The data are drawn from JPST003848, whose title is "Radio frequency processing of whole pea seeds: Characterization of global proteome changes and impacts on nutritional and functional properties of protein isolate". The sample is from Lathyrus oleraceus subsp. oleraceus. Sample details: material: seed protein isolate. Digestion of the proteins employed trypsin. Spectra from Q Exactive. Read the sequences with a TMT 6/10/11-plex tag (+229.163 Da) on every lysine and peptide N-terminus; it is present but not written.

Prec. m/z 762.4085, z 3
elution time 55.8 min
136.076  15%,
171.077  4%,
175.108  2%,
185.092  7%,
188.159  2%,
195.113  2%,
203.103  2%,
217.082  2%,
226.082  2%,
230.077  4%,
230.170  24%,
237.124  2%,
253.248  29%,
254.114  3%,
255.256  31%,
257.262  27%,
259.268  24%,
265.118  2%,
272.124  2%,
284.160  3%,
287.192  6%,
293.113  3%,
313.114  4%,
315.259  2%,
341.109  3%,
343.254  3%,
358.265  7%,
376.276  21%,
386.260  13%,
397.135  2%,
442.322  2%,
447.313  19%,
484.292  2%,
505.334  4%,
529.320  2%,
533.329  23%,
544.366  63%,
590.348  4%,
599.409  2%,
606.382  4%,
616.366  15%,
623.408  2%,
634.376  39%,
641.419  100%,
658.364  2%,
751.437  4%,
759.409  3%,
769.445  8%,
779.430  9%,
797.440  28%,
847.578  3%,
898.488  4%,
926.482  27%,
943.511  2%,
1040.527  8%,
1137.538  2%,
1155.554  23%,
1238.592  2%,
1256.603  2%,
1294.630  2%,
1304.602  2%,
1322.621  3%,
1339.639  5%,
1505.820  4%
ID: GVFTYENDTTSTVPPAK
P(correct): 0.99
Mods: only the fixed ones
Elemental formula: C97[13C]8H163N21[15N]2O33
Calculated monoisotopic mass: 2284.1993 Da
Error: +1.9 ppm
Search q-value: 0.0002
Stretches of unproven order: T10-V13
Identified fragments: 641.419 [y4] | 544.366 [y3] | 634.376 [b4] | 797.440 [b5] | 926.482 [b6] | 230.170 [whole tag] | 1155.554 [b8] | 533.329 [b3] | 376.276 [y1] | 447.313 [y2] | 136.076 [immonium Y] | 616.366 [b4-H2O] | 386.260 [b2] | 779.430 [b5-H2O] | 769.445 [a5] | 1040.527 [b7] | 185.092 [int TT-H2O] | 358.265 [a2] | 287.192 [b1] | 1339.639 [b10-H2O] | 606.382 [a4] | 898.488 [a6] | 230.077 [int ND] | 505.334 [a3] | 293.113 [int YE] | 1238.592 [b9-H2O] | 623.408 [y4-H2O] | 195.113 [int PP] | 265.118 [int TY] | 1137.538 [b8-H2O] | 237.124 [int TY-CO] | 217.082 [int DT] | 175.108 [int TT-CO] | 1256.603 [b9] | 203.103 [int TT]